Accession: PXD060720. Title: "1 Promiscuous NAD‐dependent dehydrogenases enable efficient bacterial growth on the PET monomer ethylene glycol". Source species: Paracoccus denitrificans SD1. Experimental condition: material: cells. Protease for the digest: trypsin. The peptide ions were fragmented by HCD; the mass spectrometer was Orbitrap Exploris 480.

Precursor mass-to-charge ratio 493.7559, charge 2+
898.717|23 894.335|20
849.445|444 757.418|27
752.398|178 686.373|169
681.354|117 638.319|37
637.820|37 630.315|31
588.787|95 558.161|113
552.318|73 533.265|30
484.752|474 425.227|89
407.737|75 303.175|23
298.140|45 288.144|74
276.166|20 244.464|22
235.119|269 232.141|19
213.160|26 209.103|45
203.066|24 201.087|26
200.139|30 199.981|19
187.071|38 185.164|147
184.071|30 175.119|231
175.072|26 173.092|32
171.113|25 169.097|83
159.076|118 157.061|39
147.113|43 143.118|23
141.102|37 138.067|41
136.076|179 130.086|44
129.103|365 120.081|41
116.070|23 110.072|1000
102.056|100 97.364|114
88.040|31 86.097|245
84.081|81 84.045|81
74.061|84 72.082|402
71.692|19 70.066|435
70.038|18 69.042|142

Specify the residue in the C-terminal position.
R (arginine).

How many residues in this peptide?
A total of 8 residues.

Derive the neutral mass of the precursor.
A neutral mass of 985.497 Da follows from (m/z − 1.00728) × 2.

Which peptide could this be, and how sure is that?
HPAELTYR
Confidence: high

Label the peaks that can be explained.
175.119 [y1] | 552.318 [y4] | 681.354 [y5] | 752.398 [y6] | 849.445 [y7] | 425.227 [y7++] | 235.119 [b2] | 288.144 [b3-H2O] | 484.752 [prec-H2O++] | 141.102 [int(PA-CO)] | 169.097 [int(PA)] | 173.092 [int(AE-CO)] | 201.087 [int(AE)] | 298.140 [int(PAE)] | 70.066 [P immonium] | 74.061 [T immonium] | 84.045 [E-H2O immonium] | 86.097 [L/I immonium] | 102.056 [E immonium] | 110.072 [H immonium] | 136.076 [Y immonium]

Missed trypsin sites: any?
None present.